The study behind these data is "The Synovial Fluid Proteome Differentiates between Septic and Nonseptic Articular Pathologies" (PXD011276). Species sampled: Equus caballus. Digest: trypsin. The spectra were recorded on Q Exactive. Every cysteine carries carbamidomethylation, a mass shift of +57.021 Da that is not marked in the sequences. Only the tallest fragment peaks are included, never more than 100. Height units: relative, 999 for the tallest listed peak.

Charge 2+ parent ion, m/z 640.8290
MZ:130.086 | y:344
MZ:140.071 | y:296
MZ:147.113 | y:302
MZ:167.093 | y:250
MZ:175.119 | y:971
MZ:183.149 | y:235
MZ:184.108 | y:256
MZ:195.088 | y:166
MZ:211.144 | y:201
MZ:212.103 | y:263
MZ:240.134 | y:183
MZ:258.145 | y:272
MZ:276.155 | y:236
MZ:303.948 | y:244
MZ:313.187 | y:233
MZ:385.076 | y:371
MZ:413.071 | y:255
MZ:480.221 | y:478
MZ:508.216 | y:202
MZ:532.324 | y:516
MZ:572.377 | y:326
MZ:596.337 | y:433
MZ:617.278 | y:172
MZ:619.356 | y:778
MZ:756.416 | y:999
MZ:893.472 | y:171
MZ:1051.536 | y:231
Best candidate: QTTGHHSPLFR [near certain]
Mods: none
Elemental formula: C56H85N19O16
Calculated monoisotopic mass: 1279.6422 Da
Backbone bonds with an ion: 6 of 10
Stretches of unproven order: Q1-T2, T3-G4, P8-F10
Explained peaks:
* 175.119 = y1 +R
* 532.324 = y4 +PLF
* 619.356 = y5 +S
* 756.416 = y6 +H
* 893.472 = y7 +H
* 1051.536 = y9 +TG
* 212.103 = b2-18
* 508.216 = b5-17
* 167.093 = int(GH-28)
* 183.149 = int(PL-28)
* 195.088 = int(GH)
* 211.144 = int(PL)